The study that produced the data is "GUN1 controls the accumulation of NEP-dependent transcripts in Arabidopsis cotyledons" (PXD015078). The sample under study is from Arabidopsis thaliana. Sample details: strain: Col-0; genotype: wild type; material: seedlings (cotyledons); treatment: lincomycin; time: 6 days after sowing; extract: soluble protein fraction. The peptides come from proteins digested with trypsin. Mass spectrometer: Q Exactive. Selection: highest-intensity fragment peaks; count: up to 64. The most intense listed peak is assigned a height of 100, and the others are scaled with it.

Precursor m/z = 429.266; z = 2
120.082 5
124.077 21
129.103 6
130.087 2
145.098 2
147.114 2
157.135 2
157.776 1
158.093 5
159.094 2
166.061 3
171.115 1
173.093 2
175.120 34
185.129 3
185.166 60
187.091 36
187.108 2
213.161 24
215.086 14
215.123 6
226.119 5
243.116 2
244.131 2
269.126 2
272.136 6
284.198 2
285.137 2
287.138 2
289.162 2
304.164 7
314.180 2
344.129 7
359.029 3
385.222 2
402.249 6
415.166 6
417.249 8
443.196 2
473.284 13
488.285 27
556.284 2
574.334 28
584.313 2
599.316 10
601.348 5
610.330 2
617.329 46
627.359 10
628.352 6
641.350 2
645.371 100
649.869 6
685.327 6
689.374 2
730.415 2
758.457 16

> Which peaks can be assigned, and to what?
175.120 [y1 +R] | 289.162 [y2 +N] | 402.249 [y3 +L] | 473.284 [y4 +A] | 574.334 [y5 +T] | 645.371 [y6 +A] | 758.457 [y7 +L] | 213.161 [b2 +VL] | 284.198 [b3 +A] | 158.093 [y1-NH3] | 272.136 [y2-NH3] | 385.222 [y3-NH3] | 627.359 [y6-H2O] | 185.166 [a2] | 145.098 [int. AT-CO] | 157.135 [int. LA-CO] | 173.093 [int. AT] | 185.129 [int. LA] | 226.119 [int. ATA-H2O] | 244.131 [int. ATA]

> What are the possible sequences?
{"VLATALNR": "confident"}